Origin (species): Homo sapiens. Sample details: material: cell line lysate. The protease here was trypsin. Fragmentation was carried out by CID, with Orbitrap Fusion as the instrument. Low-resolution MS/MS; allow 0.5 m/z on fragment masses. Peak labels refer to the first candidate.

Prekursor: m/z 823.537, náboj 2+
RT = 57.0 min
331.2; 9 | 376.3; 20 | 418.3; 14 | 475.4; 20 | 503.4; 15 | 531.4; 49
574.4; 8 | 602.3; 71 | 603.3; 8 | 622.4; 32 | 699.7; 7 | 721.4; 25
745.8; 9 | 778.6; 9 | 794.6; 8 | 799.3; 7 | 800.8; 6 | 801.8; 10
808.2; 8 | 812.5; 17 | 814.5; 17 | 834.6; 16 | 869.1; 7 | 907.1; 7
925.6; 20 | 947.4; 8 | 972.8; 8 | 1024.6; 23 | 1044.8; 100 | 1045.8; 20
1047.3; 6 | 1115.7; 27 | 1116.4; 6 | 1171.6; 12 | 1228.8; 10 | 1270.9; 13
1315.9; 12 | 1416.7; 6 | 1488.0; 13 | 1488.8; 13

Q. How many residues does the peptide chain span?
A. A total of 11 residues.

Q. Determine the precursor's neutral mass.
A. Applying (m/z − 1.00728) × 2 yields 1645.059 Da.

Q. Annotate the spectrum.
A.
y7	1044.8
b4	602.3
b3	531.4
y3	622.4
y8	1115.7
y4	721.4
b8	1024.6
y2	475.4
b7	925.6
y1	376.3
y7 M+1	1045.8
b6	812.5
parent-H2O^2	814.5
y5	834.6
a3	503.4
b2	418.3
b10	1270.9
y10	1315.9
b9	1171.6
y9	1228.8
b1	331.2
b4 M+1	603.3
a4	574.4
y6	947.4
b6-H2O	794.6
b5	699.7

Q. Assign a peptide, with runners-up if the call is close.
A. [+229.1629]-TSLAPIIVFVK[+229.1629], 99%

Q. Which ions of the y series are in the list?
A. y1, y2, y3, y4, y5, y6, y7, y8, y9 and y10.

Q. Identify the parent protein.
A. Voltage-dependent L-type calcium channel subunit beta-3 (CACNB3, P54284), residues 283 to 293.

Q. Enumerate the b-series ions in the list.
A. b1, b2, b3, b4, b5, b6, b7, b8, b9 and b10.

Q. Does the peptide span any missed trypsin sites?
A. Missed sites: 0.